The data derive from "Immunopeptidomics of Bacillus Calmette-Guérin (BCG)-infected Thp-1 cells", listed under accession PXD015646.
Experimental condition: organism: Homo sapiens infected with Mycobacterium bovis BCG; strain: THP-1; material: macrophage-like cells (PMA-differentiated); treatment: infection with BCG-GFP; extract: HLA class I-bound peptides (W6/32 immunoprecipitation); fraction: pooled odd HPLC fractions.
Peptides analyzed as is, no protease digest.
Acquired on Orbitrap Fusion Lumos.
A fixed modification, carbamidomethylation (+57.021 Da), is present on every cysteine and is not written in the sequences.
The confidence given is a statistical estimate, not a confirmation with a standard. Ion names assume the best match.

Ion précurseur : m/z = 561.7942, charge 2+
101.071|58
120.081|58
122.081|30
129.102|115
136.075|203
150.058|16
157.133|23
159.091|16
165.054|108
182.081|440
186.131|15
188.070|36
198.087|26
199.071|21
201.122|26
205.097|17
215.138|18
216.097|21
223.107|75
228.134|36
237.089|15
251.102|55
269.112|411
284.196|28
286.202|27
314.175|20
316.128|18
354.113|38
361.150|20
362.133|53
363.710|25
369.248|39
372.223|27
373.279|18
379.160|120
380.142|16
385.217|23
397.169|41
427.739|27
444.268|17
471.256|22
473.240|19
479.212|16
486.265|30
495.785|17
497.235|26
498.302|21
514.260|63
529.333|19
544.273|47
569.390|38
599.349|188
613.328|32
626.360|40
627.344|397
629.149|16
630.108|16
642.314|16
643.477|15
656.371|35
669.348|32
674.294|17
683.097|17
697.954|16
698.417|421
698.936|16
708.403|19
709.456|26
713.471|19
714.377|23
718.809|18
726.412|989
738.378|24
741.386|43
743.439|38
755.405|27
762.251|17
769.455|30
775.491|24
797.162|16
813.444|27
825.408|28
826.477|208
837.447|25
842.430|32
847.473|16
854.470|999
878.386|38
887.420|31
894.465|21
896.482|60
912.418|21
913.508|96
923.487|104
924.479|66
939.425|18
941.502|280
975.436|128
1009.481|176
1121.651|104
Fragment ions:
  182.081 y1
  269.112 y2
  397.169 y3
  894.465 y7
  385.217 b3
  514.260 b4
  627.344 b5
  314.175 b5^2
  726.412 b6
  363.710 b6^2
  854.470 b7
  427.739 b7^2
  941.502 b8
  471.256 b8^2
  251.102 y2-H2O
  379.160 y3-H2O
  380.142 y3-NH3
  479.212 y4-NH3
  497.235 b4-NH3
  708.403 b6-H2O
  837.447 b7-NH3
  923.487 b8-H2O
  924.479 b8-NH3
  201.122 a2
  486.265 a4
  599.349 a5
  698.417 a6
  826.477 a7
  913.508 a8
  198.087 int QS-H2O
  216.097 int QS
  228.134 int VQ
  498.302 int RELV
  101.071 immonium Q
  136.075 immonium Y
Best hit: LDRELVQSY
Assignment confidence: very strong, 99%
PTMs: none | Calculated monoisotopic mass: 1121.5717 Da | Mass error: +1.9 ppm | Explained intensity: 71% | Backbone bonds with an ion: 7 of 8 | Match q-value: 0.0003 | Precursor neutral mass: 1121.574 Da | Order not fixed by the main ion series: L1-D2